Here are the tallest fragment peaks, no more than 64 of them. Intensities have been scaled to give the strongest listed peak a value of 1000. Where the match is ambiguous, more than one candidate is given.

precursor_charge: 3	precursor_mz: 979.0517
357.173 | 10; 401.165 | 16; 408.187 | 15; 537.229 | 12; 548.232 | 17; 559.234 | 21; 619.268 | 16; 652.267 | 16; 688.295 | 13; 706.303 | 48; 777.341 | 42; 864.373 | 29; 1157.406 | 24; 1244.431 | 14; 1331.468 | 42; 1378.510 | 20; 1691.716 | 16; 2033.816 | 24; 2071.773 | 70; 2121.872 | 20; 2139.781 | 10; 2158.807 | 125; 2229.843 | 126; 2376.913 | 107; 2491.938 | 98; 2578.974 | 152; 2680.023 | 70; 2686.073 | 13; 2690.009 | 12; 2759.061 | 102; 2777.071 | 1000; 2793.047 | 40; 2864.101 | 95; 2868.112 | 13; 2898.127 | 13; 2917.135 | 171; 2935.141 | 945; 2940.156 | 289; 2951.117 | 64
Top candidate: ASPTSDFASPTYDLISSGC(+57.02)C(+57.02)QDETC(+57.02)K plus a calcium ion in place of two protons (+37.947 Da), site not determined
Match probability: 0.90
Other candidates: none in contention
Source protein: CUB and zona pellucida-like domain-containing protein 1 (Cuzd1, P70412) | Taxon: Mus musculus | Neutral mass: 2934.133 Da
Explained peaks:
357.173 | 10 b4; 401.165 | 16 internal PTSD; 408.187 | 15 y3; 537.229 | 12 y4; 548.232 | 17 internal PTSDF; 559.234 | 21 b6; 619.268 | 16 unknown; 652.267 | 16 y5; 688.295 | 13 b7-H2O; 706.303 | 48 b7; 777.341 | 42 b8; 864.373 | 29 b9; 1157.406 | 24 y9; 1244.431 | 14 y10; 1331.468 | 42 y11; 1378.510 | 20 b13; 1691.716 | 16 b16; 2033.816 | 24 unknown; 2071.773 | 70 y17; 2121.872 | 20 unknown; 2139.781 | 10 unknown; 2158.807 | 125 y18; 2229.843 | 126 y19; 2376.913 | 107 y20; 2491.938 | 98 y21; 2578.974 | 152 y22; 2680.023 | 70 y23; 2686.073 | 13 unknown; 2690.009 | 12 unknown; 2759.061 | 102 y24-H2O; 2777.071 | 1000 y24; 2793.047 | 40 unknown; 2864.101 | 95 y25; 2868.112 | 13 unknown; 2898.127 | 13 unknown; 2917.135 | 171 unknown; 2935.141 | 945 p; 2940.156 | 289 unknown; 2951.117 | 64 unknown

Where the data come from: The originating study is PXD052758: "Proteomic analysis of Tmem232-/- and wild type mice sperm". organism=Mus musculus. The protein sample was treated with trypsin for digestion. Instrument = timsTOF Pro. Where isotope peaks gave a fragment's charge, it was converted to its singly charged m/z.